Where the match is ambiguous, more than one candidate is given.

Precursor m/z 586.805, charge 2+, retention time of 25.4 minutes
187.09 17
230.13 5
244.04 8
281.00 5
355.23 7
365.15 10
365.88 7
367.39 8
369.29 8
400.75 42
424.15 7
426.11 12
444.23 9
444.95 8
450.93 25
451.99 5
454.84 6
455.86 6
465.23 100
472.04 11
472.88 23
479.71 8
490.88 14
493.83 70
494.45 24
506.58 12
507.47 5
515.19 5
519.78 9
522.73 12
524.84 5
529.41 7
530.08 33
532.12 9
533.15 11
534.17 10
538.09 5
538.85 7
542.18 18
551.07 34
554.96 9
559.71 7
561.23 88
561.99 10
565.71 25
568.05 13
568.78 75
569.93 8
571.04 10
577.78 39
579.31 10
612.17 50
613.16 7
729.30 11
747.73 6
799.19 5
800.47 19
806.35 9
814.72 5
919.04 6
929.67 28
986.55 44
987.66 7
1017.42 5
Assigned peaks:
ion	m/z
y2	187.09
y3	244.04
y5	444.23
y6	515.19
y7	612.17
y9	806.35
b1	367.39
b2	424.15
b3	561.23
b5	729.30
b6	800.47
b6^2+	400.75
b7	929.67
b7^2+	465.23
b8	986.55
b8^2+	493.83
y4-H2O	355.23
y5-H2O	426.11
prec-H2O^2+	577.78
y7 isotope	613.16
b8 isotope	987.66
Peptide candidates:
1) [TMT6plex]-HGHPAAEGPA (99%)
PTMs: a TMT 6/10/11-plex tag on the N-terminus
Elemental formula: C48[13C]4H78N15[15N]O15
Bonds covered: 8 of 9
Specificity: one end was not made by the enzyme
Stretches of unproven order: P9-A10

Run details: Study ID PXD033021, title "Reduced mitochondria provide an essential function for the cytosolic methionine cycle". In terms of species, the sample is from Paratrimastix pyriformis. Recorded for this sample: material: cells; tmt channels: differential centrifugation subcellular fractions (LOPIT). Digestion: trypsin. The peptide ions were fragmented by CID; the mass spectrometer was Orbitrap Fusion. Expect fragment mass errors of up to 0.5 m/z.